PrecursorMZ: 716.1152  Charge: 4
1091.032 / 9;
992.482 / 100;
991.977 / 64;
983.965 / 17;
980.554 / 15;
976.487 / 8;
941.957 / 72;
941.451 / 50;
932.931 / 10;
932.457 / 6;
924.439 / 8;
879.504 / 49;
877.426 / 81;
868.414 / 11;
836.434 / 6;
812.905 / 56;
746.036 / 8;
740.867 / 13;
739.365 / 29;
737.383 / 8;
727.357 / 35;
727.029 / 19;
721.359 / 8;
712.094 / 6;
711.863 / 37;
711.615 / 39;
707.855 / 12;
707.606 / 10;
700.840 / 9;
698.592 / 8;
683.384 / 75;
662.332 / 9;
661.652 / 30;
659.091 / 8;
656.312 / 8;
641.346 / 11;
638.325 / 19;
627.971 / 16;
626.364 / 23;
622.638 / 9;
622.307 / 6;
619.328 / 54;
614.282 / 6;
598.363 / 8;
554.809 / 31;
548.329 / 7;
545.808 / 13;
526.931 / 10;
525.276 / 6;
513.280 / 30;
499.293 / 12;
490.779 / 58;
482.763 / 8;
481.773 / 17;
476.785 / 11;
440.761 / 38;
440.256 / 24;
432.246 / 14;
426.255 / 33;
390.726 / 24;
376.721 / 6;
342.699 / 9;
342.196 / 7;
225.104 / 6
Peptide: VREQLGPVTQEFW(ox)DNLEKETASLR (confidence 0.40)
Interpreted peaks: 342.196 -> b6^2, 390.726 -> b7^2, 440.256 -> b8^2, 481.773 -> b9-18^2, 490.779 -> b9^2, 513.280 -> b4, 545.808 -> b10-18^2, 554.809 -> b10^2, 619.328 -> b11^2, 626.364 -> b5, 627.971 -> y15^3, 638.325 -> y11^2, 661.652 -> y16^3, 683.384 -> b6, 711.615 -> precursor-18^4, 711.863 -> precursor-17^4, 727.029 -> y18^3, 727.357 -> y18^3+i, 739.365 -> y12^2, 746.036 -> y19^3, 812.905 -> y13^2, 868.414 -> y14-18^2, 877.426 -> y14^2, 879.504 -> b8, 932.457 -> y15-18^2, 932.931 -> y15-17^2, 941.451 -> y15^2, 941.957 -> y15^2+i, 980.554 -> b9, 991.977 -> y16^2, 992.482 -> y16^2+i

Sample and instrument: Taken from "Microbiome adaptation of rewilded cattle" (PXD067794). Source organism: Bos taurus. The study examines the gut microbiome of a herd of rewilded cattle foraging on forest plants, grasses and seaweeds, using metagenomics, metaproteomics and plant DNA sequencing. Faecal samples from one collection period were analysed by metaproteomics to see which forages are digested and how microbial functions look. Sample conditions: material: feces; setting: rewilded free-ranging herd, forest and coastal foraging; extract: microbial cell protein, in-gel tryptic digest. Cleavage enzyme: trypsin. MS used: timsTOF Pro.